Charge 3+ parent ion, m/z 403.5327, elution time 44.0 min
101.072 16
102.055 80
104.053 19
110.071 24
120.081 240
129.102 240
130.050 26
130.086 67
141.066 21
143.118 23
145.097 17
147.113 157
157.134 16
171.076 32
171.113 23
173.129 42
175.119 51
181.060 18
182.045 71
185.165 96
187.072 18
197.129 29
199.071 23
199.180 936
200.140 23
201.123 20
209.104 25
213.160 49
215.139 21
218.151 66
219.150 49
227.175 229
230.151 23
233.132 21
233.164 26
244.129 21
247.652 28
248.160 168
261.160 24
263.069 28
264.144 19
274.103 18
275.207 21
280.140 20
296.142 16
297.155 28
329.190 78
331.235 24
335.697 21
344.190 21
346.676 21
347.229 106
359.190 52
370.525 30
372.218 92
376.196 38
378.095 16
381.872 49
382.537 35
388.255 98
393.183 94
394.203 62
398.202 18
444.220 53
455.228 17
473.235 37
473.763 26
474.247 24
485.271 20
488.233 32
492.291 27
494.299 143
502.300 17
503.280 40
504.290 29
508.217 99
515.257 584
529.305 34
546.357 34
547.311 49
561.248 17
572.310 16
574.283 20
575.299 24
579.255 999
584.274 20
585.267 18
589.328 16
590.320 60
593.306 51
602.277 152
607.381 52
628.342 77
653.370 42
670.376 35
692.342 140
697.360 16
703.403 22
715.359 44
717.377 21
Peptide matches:
  DM[Oxidation]DKLSN[Deamidated]GLAK (very likely, 85%)
  something unlisted (long shot, 15%)
Molecular formula: C49H85N13O20S
Precursor error: +0.7 ppm
Backbone bonds with an ion: 9 of 10
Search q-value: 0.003
Ions assigned: 147.113 [y1]; 218.151 [y2]; 331.235 [y3]; 388.255 [y4]; 503.280 [y5]; 590.320 [y6]; 703.403 [y7]; 473.763 [y9++]; 263.069 [b2]; 378.095 [b3]; 129.102 [y1-H2O]; 130.086 [y1-NH3]; 200.140 [y2-H2O]; 201.123 [y2-NH3]; 572.310 [y6-H2O]; 199.071 [b2-CH4SO]; 104.053 [immonium M]

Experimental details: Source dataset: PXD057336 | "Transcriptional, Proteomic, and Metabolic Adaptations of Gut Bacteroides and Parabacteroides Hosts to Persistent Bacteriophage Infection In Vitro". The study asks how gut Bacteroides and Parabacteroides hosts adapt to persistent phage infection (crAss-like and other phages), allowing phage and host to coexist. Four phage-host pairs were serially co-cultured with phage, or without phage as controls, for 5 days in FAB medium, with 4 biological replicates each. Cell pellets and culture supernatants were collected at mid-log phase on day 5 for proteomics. Protease: trypsin. Spectra were recorded on Orbitrap Exploris 480 using HCD fragmentation.